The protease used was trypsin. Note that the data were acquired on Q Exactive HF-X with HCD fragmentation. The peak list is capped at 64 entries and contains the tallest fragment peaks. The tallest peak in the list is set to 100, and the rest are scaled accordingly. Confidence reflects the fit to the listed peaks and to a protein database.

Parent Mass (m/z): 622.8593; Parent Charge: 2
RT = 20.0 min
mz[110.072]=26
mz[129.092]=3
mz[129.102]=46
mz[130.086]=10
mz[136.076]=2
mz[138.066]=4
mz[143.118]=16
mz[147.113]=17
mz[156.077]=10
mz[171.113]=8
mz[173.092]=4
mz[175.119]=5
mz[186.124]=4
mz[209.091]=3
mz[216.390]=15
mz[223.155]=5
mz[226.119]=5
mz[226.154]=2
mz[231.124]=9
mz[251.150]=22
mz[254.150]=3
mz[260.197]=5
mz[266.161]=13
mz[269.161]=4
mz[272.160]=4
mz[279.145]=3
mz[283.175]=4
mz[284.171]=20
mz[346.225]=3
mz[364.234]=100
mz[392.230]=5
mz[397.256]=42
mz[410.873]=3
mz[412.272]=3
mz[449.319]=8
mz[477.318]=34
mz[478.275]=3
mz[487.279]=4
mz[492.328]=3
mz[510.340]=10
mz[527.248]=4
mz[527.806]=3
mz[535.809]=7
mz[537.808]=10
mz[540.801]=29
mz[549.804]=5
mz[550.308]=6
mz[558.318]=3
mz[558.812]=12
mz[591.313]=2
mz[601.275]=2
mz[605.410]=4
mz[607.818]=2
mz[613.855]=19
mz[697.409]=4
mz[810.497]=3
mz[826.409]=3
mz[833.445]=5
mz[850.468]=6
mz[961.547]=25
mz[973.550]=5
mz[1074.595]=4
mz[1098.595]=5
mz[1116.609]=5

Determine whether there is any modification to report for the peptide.
None.

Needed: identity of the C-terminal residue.
K = lysine.

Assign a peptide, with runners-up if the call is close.
GLTYLREKHK
Certainty: secure, 99%

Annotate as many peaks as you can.
110.072 [imm H]; 129.102 [y1-H2O]; 130.086 [y1-NH3]; 136.076 [imm Y]; 143.118 [a2]; 147.113 [y1]; 171.113 [b2]; 254.150 [b3-H2O]; 266.161 [y2-H2O]; 272.160 [b3]; 284.171 [y2]; 412.272 [y3]; 478.275 [y7-H2O²⁺]; 487.279 [y7²⁺]; 537.808 [y8²⁺]; 540.801 [b9-H2O²⁺]; 549.804 [b9²⁺]; 550.308 [b9²⁺ M+1]; 613.855 [prec-H2O²⁺]; 697.409 [y5]; 810.497 [y6]; 833.445 [b7]; 961.547 [b8]; 973.550 [y7]; 1074.595 [y8]; 1098.595 [b9]

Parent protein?
Dual specificity mitogen-activated protein kinase kinase 1 (Map2k1, P31938), residues 176 to 185.

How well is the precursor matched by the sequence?
Theory gives m/z 622.8591; the error is then +0.3 ppm.

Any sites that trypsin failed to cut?
Yes, 2; the enzyme did not cut after R6 and K8.

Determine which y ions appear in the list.
y1, y2, y3, y5, y6, y7 and y8.